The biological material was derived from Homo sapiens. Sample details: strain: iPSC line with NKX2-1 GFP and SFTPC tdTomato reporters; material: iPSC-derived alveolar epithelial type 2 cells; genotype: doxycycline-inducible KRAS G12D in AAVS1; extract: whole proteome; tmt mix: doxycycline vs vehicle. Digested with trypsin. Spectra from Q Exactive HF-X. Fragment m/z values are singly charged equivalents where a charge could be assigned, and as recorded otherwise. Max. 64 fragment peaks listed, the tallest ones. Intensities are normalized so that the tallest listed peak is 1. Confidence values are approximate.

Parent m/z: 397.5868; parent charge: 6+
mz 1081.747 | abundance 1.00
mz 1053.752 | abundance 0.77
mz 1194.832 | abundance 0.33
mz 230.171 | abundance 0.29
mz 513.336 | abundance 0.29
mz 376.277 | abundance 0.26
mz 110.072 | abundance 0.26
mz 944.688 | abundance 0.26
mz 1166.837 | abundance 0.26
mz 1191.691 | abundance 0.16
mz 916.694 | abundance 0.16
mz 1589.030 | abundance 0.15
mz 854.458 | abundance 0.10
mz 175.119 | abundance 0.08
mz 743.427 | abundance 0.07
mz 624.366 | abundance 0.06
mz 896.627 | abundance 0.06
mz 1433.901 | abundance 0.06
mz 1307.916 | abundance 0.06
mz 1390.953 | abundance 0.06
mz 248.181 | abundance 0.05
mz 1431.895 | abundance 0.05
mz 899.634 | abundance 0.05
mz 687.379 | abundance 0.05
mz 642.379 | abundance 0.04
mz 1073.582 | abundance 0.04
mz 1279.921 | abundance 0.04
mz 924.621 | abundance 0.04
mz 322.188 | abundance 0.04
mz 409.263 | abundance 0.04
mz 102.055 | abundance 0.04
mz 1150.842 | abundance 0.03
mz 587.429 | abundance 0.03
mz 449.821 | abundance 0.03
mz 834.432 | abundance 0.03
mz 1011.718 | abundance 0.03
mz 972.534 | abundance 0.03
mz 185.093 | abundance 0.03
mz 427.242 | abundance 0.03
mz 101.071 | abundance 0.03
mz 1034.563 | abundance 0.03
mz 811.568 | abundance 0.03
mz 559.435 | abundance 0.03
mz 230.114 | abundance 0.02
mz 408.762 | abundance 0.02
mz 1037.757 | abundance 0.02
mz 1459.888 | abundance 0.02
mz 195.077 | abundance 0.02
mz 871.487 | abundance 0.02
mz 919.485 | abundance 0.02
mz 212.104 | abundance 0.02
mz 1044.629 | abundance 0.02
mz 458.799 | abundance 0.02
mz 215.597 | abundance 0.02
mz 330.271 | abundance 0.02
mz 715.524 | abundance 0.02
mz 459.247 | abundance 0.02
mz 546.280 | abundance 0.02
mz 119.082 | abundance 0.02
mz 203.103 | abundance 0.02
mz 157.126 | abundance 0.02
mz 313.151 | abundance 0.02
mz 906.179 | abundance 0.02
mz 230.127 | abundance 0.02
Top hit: [TMT6plex]-K[TMT6plex]K[TMT6plex]HLITTQTEHK[TMT6plex] (0.99)
Modifications: a TMT 6/10/11-plex tag on the N-terminus, a TMT 6/10/11-plex tag on K1, a TMT 6/10/11-plex tag on K2 and a TMT 6/10/11-plex tag on K12 | Molecular formula: C96[13C]16H190N24[15N]4O27 | Share of listed intensity explained: 78% | Bond coverage: 11 of 11 | Species: Homo sapiens | Precursor neutral mass: 2379.477 Da | Order taken from the database: none
Labelled peaks:
- imm. Q, 101.07
- imm. E, 102.06
- imm. H, 110.07
- internal-TT-H2O, 185.09
- internal-TT, 203.10
- internal-TQ-H2O, 212.10
- internal-TQ, 230.11
- cleaved tag, 230.17
- y1, 376.28
- y5-H2O 2+, 427.24
- y2, 513.34
- a1, 559.44
- b1, 587.43
- y3-H2O, 624.37
- y3, 642.38
- y4, 743.43
- y5-NH3, 854.46
- y5, 871.49
- a2, 916.69
- b2, 944.69
- y6, 972.53
- a3, 1053.75
- y7, 1073.58
- b3, 1081.75
- a4, 1166.84
- b4, 1194.83
- a5, 1279.92
- b5, 1307.92
- b6-H2O, 1390.95